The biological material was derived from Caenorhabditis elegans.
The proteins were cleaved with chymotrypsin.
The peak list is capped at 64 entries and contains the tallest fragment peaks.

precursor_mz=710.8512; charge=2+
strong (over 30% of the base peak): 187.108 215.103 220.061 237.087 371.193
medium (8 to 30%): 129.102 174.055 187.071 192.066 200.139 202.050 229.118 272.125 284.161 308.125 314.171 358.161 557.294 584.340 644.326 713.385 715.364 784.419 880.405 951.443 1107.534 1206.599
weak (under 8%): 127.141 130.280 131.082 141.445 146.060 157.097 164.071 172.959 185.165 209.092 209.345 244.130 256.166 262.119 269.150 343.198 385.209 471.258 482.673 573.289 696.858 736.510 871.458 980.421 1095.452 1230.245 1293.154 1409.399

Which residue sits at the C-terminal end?
That is tryptophan (W).

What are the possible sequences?
DVVGVAKDLESAW[Dioxidation]
Probability: 90%

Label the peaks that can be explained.
- int. VG-CO, 129.102
- int. VG, 157.097
- a2+, 187.108
- int. AK, 200.139
- b2+, 215.103
- int. DL, 229.118
- y1+, 237.087
- int. KD, 244.130
- int. VVG, 256.166
- y2+, 308.125
- b3+, 314.171
- a4+, 343.198
- int. DLE, 358.161
- b4+, 371.193
- b11++, 557.294
- b8+, 784.419
- y7+, 880.405
- y8+, 951.443
- y10+, 1107.534
- y11+, 1206.599

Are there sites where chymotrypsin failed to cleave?
Missed after L9; count 1.